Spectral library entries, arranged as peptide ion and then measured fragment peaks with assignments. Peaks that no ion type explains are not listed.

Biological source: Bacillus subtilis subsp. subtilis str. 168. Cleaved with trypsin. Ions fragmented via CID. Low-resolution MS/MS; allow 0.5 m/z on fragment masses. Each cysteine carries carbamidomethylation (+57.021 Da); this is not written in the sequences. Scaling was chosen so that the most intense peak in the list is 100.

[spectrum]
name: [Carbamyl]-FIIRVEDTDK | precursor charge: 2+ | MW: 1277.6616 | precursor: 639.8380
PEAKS
  [916.5,100] (b7)
  [363.2,57] (y3)
  [630.7,51] (parent-18^2)
  [1132.6,39] (b9)
  [801.5,30] (b6)
  [917.6,19] (b7 M+1)
  [899.6,19] (b7-17)
  [478.2,18] (y4)
  [802.4,13] (b6 M+1)
  [975.6,11] (y8)
  [1133.6,10] (b9 M+1)
  [1115.6,10] (b9-17)
  [706.3,8] (y6)
  [1017.6,8] (b8)
  [862.5,7] (y7)
  [845.4,7] (y7-17)
  [573.5,7] (b4)
  [672.4,7] (b5)
  [262.2,5] (y2)
How sure: 0.85